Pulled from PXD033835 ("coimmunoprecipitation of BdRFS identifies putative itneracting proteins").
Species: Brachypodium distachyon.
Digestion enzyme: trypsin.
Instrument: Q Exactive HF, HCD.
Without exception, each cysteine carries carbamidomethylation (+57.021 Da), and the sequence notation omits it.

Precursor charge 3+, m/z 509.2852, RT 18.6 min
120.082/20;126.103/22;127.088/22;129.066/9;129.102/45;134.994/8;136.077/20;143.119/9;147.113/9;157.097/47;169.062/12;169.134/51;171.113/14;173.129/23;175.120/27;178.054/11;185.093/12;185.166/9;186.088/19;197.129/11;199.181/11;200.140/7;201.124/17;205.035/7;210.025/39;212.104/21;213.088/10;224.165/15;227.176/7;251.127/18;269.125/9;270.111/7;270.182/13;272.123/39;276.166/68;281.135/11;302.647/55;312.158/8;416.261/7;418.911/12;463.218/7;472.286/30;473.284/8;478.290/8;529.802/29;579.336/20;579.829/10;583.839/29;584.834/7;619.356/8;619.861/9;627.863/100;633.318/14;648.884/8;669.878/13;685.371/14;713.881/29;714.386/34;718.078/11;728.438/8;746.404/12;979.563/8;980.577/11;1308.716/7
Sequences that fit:
- VGDPVDLVGIRETR - 0.99
PTMs: none; Monoisotopic mass: 1524.8260 Da; Precursor error: +5.1 ppm; Bond coverage: 8 of 13; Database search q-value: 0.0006; Protein match: Elongation factor Tu (LOC100830133, I1IB68); Protein positions: 311-324; Organism: Brachypodium distachyon; Neutral mass: 1524.834 Da; Order not fixed by the main ion series: L7-E12
Ion assignments:
129.10: a2
143.12: GI-CO internal
157.10: b2
169.13: PV-CO internal
171.11: GI internal
175.12: y1
185.09: DP-CO internal
197.13: PV internal
213.09: DP internal
270.11: GDP internal
270.18: LVG internal
272.12: b3
276.17: y2
418.91: y11^3
472.29: y8^2
529.80: y9^2
579.34: y10^2
619.36: y11-NH3^2
619.86: y11-NH3^2 isotope
627.86: y11^2
685.37: y12^2
713.88: y13^2
714.39: y6-NH3